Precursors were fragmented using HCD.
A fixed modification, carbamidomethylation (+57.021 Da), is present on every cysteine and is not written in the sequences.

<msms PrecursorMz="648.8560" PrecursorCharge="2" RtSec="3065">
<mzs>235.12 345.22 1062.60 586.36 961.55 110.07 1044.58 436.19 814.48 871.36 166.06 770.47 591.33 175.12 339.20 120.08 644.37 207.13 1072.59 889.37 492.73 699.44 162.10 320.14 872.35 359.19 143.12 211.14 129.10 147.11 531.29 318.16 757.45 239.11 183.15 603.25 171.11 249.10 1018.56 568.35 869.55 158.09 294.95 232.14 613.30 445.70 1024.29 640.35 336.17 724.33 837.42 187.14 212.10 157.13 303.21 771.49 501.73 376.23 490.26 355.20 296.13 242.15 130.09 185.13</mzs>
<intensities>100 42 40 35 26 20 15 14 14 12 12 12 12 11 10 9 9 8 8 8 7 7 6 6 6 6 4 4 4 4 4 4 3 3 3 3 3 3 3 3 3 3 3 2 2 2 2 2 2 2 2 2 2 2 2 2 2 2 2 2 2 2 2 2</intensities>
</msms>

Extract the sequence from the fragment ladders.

Taking the precursor at m/z 648.8560 with its charge of 2+, we get a neutral mass of 1295.697 Da.

y ions, from the C-terminus, starting at water plus a proton (19.018):
y1 175.12: +156.10 = R
y2 232.14: +57.02 = G
y3 345.22: +113.08 = L/I
y(n) 531.29: +186.07 = a mass that would fit W, or A + D, or E + G
y(n) 644.37: +113.08 = L/I
y(n) 757.45: +113.08 = L/I
y(n) 814.48: +57.03 = G
y(n) 961.55: +147.07 = F
y(n) 1062.60: +101.05 = T
Delta (MH+ - last y): 234.10 = a mass that would fit A + Y, or F + S, or H + P

b series | from N-terminus | start H+ (1.007):
b2 235.12: +234.11 = a mass that would fit A + Y, or F + S, or H + P
b3 336.17: +101.05 = T

Result: (234.11 Da)TFGLL(186.07 Da)LGR, incomplete where a mass is shown. Read L as L or I.

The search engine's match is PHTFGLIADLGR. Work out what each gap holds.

Gap 234.11 -> PH (234.112)
Gap 186.07 -> AD (186.064)
Whole peptide: calculated 1295.699 Da, measured 1295.697.

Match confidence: 99%
Peak annotations: 110.07 (imm. H); 120.08 (imm. F); 143.12 (int GL-CO); 157.13 (int IA-CO); 158.09 (y1-NH3); 171.11 (int GL); 175.12 (y1); 185.13 (int IA); 207.13 (a2); 232.14 (y2); 235.12 (b2); 239.11 (int HT); 318.16 (b3-H2O); 336.17 (b3); 345.22 (y3); 531.29 (y5); 591.33 (y11-H2O 2+); 640.35 (parent-NH3 2+); 644.37 (y6); 757.45 (y7); 814.48 (y8); 961.55 (y9); 1044.58 (y10-H2O); 1062.60 (y10)